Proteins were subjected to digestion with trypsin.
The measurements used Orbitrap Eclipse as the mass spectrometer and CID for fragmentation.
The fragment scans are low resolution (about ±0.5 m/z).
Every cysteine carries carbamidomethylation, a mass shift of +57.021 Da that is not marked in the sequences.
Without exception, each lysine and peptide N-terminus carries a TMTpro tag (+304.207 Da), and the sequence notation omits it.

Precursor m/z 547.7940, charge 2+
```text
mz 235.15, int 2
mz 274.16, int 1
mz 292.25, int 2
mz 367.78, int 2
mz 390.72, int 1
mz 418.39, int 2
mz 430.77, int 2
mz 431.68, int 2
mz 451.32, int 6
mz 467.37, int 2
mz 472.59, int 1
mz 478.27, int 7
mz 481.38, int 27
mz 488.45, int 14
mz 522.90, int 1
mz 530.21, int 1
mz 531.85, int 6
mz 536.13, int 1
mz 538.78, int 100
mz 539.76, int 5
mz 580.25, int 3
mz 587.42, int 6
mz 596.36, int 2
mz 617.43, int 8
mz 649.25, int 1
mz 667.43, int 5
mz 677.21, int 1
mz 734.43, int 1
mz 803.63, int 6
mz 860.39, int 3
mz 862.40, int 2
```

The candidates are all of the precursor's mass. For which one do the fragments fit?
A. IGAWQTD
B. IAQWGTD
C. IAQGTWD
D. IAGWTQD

B, sequence IAQWGTD. Series b and y, matched ions: 4 for A, 8 for B, 4 for C and 2 for D.

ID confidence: fairly confident
Fragment annotation: 292.25 y3; 478.27 y4; 538.78 p-18(2+); 617.43 b3; 803.63 b4; 860.39 b5